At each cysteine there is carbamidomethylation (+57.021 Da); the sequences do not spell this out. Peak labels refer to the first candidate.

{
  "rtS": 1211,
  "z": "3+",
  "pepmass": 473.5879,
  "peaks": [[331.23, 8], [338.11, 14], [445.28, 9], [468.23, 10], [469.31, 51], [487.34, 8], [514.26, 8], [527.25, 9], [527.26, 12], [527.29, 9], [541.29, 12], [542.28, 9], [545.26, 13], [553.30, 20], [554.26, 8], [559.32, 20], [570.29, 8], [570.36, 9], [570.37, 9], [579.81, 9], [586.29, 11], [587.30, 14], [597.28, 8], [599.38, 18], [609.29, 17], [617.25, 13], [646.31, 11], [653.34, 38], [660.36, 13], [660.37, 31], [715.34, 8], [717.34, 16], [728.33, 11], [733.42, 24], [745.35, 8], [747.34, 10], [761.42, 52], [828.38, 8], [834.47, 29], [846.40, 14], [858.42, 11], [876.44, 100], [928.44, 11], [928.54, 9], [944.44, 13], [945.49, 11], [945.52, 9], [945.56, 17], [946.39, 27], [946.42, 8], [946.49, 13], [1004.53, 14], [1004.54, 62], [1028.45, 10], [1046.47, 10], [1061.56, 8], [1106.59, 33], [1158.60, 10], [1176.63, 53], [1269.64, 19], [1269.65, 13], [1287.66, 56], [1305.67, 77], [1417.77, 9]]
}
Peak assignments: {"y3 +ALK": 331.23, "y4 +N": 445.28, "y5 +N": 559.32, "y6 +T": 660.37, "y7 +T": 761.42, "y8 +D": 876.44, "y9 +K": 1004.54, "y10²⁺ +T": 553.30, "y11 +A": 1176.63, "y12 +E": 1305.67, "y12²⁺": 653.34, "y8-H2O": 858.42, "y11-H2O": 1158.60, "y11-H2O²⁺": 579.81, "y12-H2O": 1287.66}
Match: IEATKDTTNNALK 0.99
Molecular formula: C59H103N17O23 | Theoretical neutral mass: 1417.7413 Da | Explained intensity: 46% | Backbone bonds with an ion: 10 of 12 | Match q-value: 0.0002 | Measured neutral mass: 1417.742 Da

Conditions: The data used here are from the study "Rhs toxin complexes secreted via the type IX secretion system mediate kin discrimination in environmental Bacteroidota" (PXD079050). The origin of the sample is Chryseobacterium nematophagum. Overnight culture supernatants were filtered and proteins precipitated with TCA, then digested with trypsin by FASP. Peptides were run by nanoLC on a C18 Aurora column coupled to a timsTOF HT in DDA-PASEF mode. Experimental condition: material: culture supernatant (secreted proteins); time: overnight culture; extract: TCA precipitation. Digestion protease: trypsin. Instrument used: timsTOF HT.